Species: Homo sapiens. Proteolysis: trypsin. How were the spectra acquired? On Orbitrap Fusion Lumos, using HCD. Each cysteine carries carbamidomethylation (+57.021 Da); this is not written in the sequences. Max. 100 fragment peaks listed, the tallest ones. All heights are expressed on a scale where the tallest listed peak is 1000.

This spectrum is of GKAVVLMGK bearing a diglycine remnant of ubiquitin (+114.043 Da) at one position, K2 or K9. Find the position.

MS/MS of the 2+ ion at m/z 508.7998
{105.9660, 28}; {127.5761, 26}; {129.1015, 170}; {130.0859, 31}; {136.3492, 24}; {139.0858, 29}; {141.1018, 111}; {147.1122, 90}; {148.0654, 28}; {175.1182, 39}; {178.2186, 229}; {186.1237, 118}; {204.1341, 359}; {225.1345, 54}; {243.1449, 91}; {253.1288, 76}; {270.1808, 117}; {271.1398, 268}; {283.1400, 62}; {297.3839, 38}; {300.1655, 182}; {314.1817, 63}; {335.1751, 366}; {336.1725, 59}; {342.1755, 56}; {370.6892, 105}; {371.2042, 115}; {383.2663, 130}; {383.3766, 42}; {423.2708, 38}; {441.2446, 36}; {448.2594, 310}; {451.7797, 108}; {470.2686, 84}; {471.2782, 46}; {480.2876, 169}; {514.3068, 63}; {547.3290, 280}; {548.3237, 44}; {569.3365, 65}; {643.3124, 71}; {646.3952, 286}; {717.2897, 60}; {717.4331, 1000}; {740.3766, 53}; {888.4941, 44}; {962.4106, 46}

The modification resides on K2; written in full, GK[GG]AVVLMGK. y2 at 204.1341, y3 at 335.1751 and y7 at 717.4331 can be explained by K2 but not by K9.

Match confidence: secure
Peak identities: y1-H2O = 129.1015; y1-NH3 = 130.0859; y1 = 147.1122; y2-H2O = 186.1237; y2 = 204.1341; AVV internal = 270.1808; b2-NH3 = 283.1400; b2 = 300.1655; K[GG]A internal = 314.1817; y3 = 335.1751; b3 = 371.2042; AVVL internal = 383.2663; y4 = 448.2594; b4 = 470.2686; y8++ = 480.2876; y5 = 547.3290; b5 = 569.3365; y6 = 646.3952; y7 = 717.4331